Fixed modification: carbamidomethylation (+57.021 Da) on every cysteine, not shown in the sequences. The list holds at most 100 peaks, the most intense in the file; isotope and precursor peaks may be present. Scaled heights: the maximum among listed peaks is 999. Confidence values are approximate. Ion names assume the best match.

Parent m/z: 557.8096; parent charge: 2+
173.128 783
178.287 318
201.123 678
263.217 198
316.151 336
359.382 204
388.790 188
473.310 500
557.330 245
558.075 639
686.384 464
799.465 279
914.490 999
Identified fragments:
686.384: y_6
799.465: y_7
914.490: y_8
201.123: b_2
316.151: b_3
173.128: a_2
Putative peptide: SLDITNNPLK (90%)
Monoisotopic mass: 1113.6030 Da
Mass error: +1.5 ppm
Intensity explained: 61%
Backbone bonds with an ion: 3 of 9
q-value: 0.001
Order taken from the database: S1-L2, T5-K10

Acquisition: The sample was prepared from Drosophila melanogaster. Experimental condition: strain: S2 cell line; material: cells; extract: anti-HA immunoprecipitate, in-gel digest. The proteins were cleaved with trypsin. The instrument in this experiment was Orbitrap Fusion Lumos. Note that fragments of known charge are reported as if singly charged.